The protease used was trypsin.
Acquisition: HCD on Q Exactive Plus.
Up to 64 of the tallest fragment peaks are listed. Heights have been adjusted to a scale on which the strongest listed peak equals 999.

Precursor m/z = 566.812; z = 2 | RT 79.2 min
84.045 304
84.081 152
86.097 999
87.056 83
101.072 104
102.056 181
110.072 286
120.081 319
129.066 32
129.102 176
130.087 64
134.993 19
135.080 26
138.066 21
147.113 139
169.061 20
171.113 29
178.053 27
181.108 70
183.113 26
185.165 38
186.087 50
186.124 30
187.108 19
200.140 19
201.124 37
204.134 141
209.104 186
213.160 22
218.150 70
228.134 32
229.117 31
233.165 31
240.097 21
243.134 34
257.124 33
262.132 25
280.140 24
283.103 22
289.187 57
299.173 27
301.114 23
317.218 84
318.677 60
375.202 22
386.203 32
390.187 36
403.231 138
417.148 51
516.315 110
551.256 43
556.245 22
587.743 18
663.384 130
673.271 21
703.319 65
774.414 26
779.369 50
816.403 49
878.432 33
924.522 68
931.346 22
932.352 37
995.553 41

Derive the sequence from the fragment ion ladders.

At charge 2+, a precursor m/z of 566.812 gives a neutral mass of 1131.609 Da.

y series, read from the C-terminus, starting from water plus a proton (19.018):
y1 147.113: +128.095 = K
y2 204.134: +57.021 = G
y3 317.218: +113.084 = L/I
y? 924.522: +607.304 = an unread stretch
y? 995.553: +71.031 = A
Intact peptide (MH+) less the final y ion: 137.06 = H

b series, reading in from the N-terminus, initial value a proton (1.007):
b2 209.104: +208.097 = a gap that could be A + H
b3 280.140: +71.036 = A
b? 703.319: +423.179 = an unread stretch
b? 816.403: +113.084 = L/I
Spacing between the final b ion and MH+ minus water: 298.20 = an unread stretch

These singly charged ions give only part of the sequence: HAA{423.179}LLGK. Read L as L or I.

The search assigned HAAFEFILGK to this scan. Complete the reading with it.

FEF weighs 423.179, for the gap of 423.179.
The peptide's calculated mass is 1131.608 Da.

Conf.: very strong
What each peak is:
  84.05 immonium E-H2O
  84.08 immonium K-NH3
  86.10 immonium L/I
  102.06 immonium E
  110.07 immonium H
  120.08 immonium F
  129.10 y(1)-H2O
  130.09 y(1)-NH3
  147.11 y(1)
  171.11 internal LG
  181.11 a(2)
  186.12 y(2)-H2O
  187.11 y(2)-NH3
  204.13 y(2)
  209.10 b(2)
  262.13 b(3)-H2O
  280.14 b(3)
  289.19 y(5)²⁺
  317.22 y(3)
  703.32 b(6)
  816.40 b(7)
  924.52 y(8)
  995.55 y(9)